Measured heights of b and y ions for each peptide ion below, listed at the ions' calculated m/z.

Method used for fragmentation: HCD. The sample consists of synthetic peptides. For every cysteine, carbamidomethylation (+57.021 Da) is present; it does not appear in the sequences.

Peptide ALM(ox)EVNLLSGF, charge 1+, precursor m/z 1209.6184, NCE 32
987.518|30 = b9
900.486|110 = b8
787.402|869 = b7
674.318|450 = b6
560.275|529 = b5
536.308|30 = y5
461.206|999 = b4
423.224|60 = y4
332.164|619 = b3
310.140|60 = y3
223.108|40 = y2
185.128|110 = b2
166.086|50 = y1

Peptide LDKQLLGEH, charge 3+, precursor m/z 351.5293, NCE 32
696.367|20 = y6
598.356|40 = b5
568.309|80 = y5
485.272|150 = b4
455.225|190 = y4
412.735|10 = y7++
357.213|40 = b3
342.141|370 = y3
285.119|70 = y2
229.118|30 = b2
156.077|999 = y1

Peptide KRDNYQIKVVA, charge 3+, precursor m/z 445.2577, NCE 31
1046.574|24 = b8
918.479|321 = b7
805.395|202 = b6
677.337|119 = b5
657.429|59 = y6
622.859|202 = b10++
603.336|24 = y10++
573.325|999 = b9++
529.371|226 = y5
523.791|606 = b8++
514.273|178 = b4
459.743|274 = b7++
416.287|143 = y4
403.201|202 = b6++
400.230|155 = b3
339.172|238 = b5++
288.192|36 = y3
285.203|36 = b2
257.640|36 = b4++
200.619|48 = b3++
189.123|393 = y2

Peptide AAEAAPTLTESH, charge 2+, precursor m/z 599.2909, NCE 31
1055.500|40 = y10
926.458|170 = y9
855.421|250 = y8
784.384|999 = y7
687.331|30 = y6
586.283|80 = y5
473.199|90 = y4
428.214|30 = y8++
414.198|120 = b5
392.695|200 = y7++
372.151|60 = y3
344.169|40 = y6++
343.161|360 = b4
272.124|400 = b3
243.109|70 = y2
156.077|30 = y1
143.081|260 = b2